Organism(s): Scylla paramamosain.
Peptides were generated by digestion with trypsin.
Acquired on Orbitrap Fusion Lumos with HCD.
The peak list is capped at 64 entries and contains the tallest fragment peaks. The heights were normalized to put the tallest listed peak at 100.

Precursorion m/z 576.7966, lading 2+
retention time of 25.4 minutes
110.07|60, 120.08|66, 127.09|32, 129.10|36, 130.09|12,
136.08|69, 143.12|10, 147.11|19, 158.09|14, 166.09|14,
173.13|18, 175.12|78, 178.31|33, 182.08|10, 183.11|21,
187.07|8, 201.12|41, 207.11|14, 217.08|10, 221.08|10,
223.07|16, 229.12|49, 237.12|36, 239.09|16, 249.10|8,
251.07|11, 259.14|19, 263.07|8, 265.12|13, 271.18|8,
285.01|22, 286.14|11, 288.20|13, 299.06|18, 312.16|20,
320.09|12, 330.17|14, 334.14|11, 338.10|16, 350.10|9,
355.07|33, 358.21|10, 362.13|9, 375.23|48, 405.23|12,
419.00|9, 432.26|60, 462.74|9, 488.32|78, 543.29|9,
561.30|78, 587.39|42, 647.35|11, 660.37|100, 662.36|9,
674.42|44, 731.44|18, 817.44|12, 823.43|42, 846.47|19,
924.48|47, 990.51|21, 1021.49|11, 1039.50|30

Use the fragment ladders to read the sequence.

The precursor ion (m/z 576.7966, charge 2+) has a neutral mass of 1151.579 Da.

y ladder, starting at 19.018 for water plus a proton, read from the C-terminus:
y1 175.12: +156.10 = R
y3 375.23: +200.11 = a gap that may be L/I + S, or T + V (this step gives no order)
y4 432.26: +57.03 = G
y5 561.30: +129.04 = E
y6 660.37: +99.07 = V
y7 823.43: +163.06 = Y
y8 924.48: +101.05 = T
y9 1039.50: +115.02 = D
MH+ exceeds the last y ion by 113.09, corresponding to L/I

Beginning at a proton (1.007), read the b ions from the N-terminus:
b2 229.12: +228.11 = a gap that may be D + L/I, or E + V, or M + P (this step gives no order)
b3 330.17: +101.05 = T

Combined: LDTYVEG(200.11 Da)R. These steps give only the mass of each gap. Each L may be isoleucine.

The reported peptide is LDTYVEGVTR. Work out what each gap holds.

200.11 Da is VT, whose residues add up to 200.116.
The whole peptide comes to 1151.582 Da, against 1151.579 measured.

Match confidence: very strong
Peak identities:
y1: 175.12
y3: 375.23
y4: 432.26
y5: 561.30
y6: 660.37
y7: 823.43
y8: 924.48
y8++: 462.74
y9: 1039.50
b2: 229.12
b3: 330.17
y1-NH3: 158.09
y2-NH3: 259.14
y3-NH3: 358.21
y5-H2O: 543.29
y9-H2O: 1021.49
b3-H2O: 312.16
a2: 201.12
internal EG: 187.07
internal DT: 217.08
internal TY-CO: 237.12
internal TY: 265.12
internal VEG: 286.14
imm Y: 136.08